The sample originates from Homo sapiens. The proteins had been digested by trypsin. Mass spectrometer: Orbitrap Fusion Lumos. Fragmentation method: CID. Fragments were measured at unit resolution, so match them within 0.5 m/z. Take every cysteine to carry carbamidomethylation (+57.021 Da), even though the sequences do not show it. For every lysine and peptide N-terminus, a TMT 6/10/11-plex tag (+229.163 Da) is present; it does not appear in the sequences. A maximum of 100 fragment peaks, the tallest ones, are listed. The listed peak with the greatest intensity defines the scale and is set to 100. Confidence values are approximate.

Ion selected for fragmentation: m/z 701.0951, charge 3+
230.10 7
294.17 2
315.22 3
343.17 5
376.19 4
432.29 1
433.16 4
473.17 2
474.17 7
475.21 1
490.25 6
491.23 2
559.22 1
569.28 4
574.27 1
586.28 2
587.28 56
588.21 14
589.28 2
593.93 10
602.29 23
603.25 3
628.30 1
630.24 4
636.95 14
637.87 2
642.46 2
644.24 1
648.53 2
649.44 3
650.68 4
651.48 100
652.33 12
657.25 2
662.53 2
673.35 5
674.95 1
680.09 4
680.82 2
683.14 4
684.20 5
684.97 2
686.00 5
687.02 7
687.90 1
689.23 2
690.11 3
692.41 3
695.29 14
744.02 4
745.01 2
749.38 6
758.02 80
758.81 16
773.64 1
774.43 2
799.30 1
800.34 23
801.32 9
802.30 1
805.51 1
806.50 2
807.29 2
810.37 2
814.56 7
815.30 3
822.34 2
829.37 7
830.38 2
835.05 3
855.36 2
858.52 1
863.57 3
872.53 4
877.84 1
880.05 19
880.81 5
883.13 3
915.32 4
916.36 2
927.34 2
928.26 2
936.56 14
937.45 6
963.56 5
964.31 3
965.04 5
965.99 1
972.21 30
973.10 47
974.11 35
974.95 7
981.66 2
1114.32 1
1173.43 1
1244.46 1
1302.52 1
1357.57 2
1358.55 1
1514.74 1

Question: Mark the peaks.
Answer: 315.22 [a1] | 343.17 [b1] | 376.19 [y1] | 433.16 [y2] | 473.17 [y3-17] | 474.17 [b2] | 475.21 [b2 isotope] | 490.25 [y3] | 491.23 [y3 isotope] | 587.28 [y4 or b3] | 593.93 [b6^2+] | 636.95 [y8^2+] | 651.48 [b7^2+] | 684.20 [y5-17] | 695.29 [parent-18^3+] | 758.02 [y10^2+ or b9^2+] | 800.34 [y6] | 801.32 [y6 isotope] | 806.50 [b10^2+] | 814.56 [y11^2+] | 829.37 [b5] | 830.38 [b5 isotope] | 835.05 [b11^2+] | 863.57 [b12^2+] | 880.05 [y12^2+] | 915.32 [y7] | 916.36 [y7 isotope]

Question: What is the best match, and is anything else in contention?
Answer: LMLLEKDVNPGGK
P(correct): 0.99

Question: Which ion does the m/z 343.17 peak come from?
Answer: m/z 343.17 is labelled b1, which refers to the first residue (L), charge 1+.

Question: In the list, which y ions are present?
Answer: y1, y2, y3, y6, y7, y8, y11 and y12.